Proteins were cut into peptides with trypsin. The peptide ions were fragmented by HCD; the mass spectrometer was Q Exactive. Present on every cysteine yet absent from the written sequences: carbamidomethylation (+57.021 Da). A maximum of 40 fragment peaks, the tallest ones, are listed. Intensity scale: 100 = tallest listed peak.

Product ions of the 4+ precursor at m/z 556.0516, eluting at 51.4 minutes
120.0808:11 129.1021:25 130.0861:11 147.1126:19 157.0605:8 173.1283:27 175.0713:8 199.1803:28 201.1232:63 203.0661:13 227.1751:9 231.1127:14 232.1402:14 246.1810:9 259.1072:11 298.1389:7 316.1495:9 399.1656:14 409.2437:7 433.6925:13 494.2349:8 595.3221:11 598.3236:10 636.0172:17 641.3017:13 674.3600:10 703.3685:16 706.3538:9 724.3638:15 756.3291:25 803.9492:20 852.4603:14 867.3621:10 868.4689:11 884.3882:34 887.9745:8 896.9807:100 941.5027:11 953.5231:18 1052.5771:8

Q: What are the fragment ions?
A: 896.9807 = y15^2, 201.1232 = b2, 173.1283 = a2, 129.1021 = y1-H2O, 803.9492 = y13^2, 147.1126 = y1, 953.5231 = y16^2, 636.0172 = y16^3, 703.3685 = y18^3, 724.3638 = y5, 852.4603 = y6, 203.0661 = internal SD, 941.5027 = b9, 868.4689 = y14^2, 130.0861 = y1-NH3, 595.3221 = y4, 598.3236 = y15^3, 674.3600 = y17^3, 246.1810 = y2, 706.3538 = y5-H2O, 316.1495 = b3, 175.0713 = internal SD-CO, 1052.5771 = y8, 887.9745 = y15-H2O^2, 298.1389 = b3-H2O, 409.2437 = y3

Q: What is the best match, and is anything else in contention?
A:
1. LSDIGEGIREVTVKEWYVK | 99%

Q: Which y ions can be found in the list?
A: y1, y2, y3, y4, y5, y6, y8, y13, y14, y15, y16, y17 and y18.

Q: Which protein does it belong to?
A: Lipoamide acyltransferase component of branched-chain alpha-keto acid dehydrogenase complex, mitochondrial (DBT, P11182), residues 69 to 87.